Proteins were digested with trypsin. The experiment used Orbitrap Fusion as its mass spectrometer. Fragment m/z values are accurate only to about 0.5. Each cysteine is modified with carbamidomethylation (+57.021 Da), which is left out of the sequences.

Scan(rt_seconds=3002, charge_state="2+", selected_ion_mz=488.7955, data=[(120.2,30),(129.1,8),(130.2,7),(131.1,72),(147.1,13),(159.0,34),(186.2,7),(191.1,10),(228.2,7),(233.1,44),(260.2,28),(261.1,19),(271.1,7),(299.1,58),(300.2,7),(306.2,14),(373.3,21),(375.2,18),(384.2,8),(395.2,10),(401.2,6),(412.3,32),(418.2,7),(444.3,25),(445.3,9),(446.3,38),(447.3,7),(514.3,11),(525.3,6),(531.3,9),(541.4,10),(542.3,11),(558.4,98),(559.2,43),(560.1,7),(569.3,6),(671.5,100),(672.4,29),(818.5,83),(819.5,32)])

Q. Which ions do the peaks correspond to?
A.
120.2: F immonium
129.1: y1-H2O
131.1: a2
147.1: y1
159.0: b2
260.2: y2
306.2: b3
373.3: y3
401.2: b4-H2O
444.3: y4
541.4: y5-NH3
558.4: y5
559.2: y5 isotope
671.5: y6
672.4: y6 isotope
818.5: y7
819.5: y7 isotope

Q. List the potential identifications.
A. SAFINALLK, probability 0.99

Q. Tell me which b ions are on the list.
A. b2 and b3.